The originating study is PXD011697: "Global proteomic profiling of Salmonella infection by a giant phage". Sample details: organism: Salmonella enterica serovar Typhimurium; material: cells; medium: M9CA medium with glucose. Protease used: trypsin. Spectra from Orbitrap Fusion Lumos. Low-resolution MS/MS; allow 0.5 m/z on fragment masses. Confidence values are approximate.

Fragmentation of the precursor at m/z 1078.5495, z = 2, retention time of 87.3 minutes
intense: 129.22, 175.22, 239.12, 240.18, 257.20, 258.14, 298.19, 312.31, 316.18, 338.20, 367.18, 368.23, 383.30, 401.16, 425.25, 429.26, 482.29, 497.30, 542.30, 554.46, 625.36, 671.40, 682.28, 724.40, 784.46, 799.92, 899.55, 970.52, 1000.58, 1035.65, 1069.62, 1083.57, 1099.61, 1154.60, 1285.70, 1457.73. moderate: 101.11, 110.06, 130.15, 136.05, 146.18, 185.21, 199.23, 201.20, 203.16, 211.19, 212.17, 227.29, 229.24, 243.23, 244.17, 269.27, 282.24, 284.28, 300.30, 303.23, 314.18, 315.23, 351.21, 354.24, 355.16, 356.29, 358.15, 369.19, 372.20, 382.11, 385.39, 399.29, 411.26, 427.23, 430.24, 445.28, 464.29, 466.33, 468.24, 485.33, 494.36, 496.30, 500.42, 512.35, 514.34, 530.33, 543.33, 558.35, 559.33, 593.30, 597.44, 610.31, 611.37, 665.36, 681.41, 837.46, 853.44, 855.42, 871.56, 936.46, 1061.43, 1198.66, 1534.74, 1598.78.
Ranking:
1. DSLLEPTTTVVEM[Oxidation]VAELHR (confidence 99%)
Modified residues: oxidation on M13 | Error: +0.6 ppm | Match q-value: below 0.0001 | Order taken from the database: D1-S2, P6-T9
Annotation:
110.06	immonium H
175.22	y1
203.16	b2
298.19	b3-H2O
312.31	y2
316.18	b3
411.26	b4-H2O
425.25	y3
429.26	b4
430.24	b4 isotope
530.33	a5
554.46	y4
558.35	b5
625.36	y5
724.40	y6
799.92	y14 2+
853.44	y7-H2O
871.56	y7
1000.58	y8
1069.62	precursor-H2O 2+
1099.61	y9
1198.66	y10
1285.70	b12
1598.78	y14